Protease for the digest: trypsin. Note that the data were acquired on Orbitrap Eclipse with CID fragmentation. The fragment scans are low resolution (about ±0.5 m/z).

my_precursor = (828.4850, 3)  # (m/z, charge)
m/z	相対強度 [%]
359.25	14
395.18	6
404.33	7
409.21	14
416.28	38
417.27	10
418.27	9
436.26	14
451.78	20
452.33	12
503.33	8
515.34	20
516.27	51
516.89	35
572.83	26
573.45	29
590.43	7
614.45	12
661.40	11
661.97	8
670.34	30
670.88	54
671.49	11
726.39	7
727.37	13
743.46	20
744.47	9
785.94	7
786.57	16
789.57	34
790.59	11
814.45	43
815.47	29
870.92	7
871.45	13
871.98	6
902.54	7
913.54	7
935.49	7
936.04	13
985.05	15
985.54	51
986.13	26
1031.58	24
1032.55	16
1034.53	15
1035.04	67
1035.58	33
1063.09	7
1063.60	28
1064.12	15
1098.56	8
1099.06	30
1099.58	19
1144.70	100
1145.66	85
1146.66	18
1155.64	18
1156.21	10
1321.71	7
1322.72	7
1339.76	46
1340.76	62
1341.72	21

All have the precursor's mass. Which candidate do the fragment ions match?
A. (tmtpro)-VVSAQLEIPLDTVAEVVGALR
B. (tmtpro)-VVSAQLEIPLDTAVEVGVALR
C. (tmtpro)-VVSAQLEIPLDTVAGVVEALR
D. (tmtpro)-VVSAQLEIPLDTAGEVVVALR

Candidate A. b and y ions matched in the spectrum: 18 for A, 16 for B, 15 for C and 14 for D.

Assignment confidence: high, 99%
Peak labels:
359.25 y3
404.33 b1
416.28 y4
417.27 y4 iso1
451.78 b6²⁺
503.33 b2
515.34 y5
516.27 b7²⁺
572.83 b8²⁺
590.43 b3
614.45 y6
661.40 b4
670.88 y13²⁺
743.46 y7
744.47 y7 iso1
785.94 b12²⁺
789.57 b5
790.59 b5 iso1
814.45 y8
815.47 y8 iso1
871.45 b14²⁺
902.54 b6
913.54 y9
935.49 b15²⁺
985.54 b16²⁺
1031.58 b7
1032.55 b7 iso1
1035.04 b17²⁺
1063.60 b18²⁺
1099.06 b19²⁺
1144.70 b8
1145.66 b8 iso1
1155.64 b20²⁺
1321.71 y13-H2O
1322.72 y13-NH3
1339.76 y13